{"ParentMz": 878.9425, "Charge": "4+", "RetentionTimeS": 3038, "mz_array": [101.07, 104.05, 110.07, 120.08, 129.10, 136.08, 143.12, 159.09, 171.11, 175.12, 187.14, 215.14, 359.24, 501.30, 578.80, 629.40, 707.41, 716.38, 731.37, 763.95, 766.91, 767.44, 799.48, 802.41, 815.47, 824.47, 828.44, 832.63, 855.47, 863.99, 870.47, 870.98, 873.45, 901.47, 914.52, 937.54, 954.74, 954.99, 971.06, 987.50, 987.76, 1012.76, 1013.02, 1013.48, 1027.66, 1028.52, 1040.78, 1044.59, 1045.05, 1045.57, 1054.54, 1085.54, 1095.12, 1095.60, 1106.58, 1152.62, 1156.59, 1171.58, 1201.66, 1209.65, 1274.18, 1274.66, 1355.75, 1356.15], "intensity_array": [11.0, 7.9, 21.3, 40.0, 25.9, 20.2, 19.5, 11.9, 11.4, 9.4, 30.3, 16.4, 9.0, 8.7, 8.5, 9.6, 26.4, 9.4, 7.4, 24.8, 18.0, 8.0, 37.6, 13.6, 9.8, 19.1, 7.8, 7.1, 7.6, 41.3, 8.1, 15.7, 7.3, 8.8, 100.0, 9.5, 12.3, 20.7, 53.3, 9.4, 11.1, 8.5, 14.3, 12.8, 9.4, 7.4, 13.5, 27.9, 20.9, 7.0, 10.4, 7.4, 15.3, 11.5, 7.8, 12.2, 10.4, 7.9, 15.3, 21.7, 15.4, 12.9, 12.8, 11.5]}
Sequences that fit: {"TLVESGQIAEGMSPPAVFLAWGDPSAVAEGNLNGK": "60%"}
Observed mass: 3511.741 Da
Marked peaks: {"101.07": "immonium Q", "104.05": "immonium M", "120.08": "immonium F", "129.10": "y1-H2O", "159.09": "immonium W", "187.14": "a2", "215.14": "b2", "578.80": "y12++", "731.37": "y7", "802.41": "y8", "828.44": "b8", "901.47": "y9", "1028.52": "b10", "1085.54": "b11", "1156.59": "y12", "1171.58": "precursor+++"}

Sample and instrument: The origin of the sample is Akkermansia muciniphila ATCC BAA-835. The sample: strain: MucT (ATCC BAA-835); material: cells; medium: basal medium; treatment: vehicle control; time: 21 h. Digestion protease: trypsin. The spectra come from Orbitrap Exploris 480, and fragmentation was by HCD.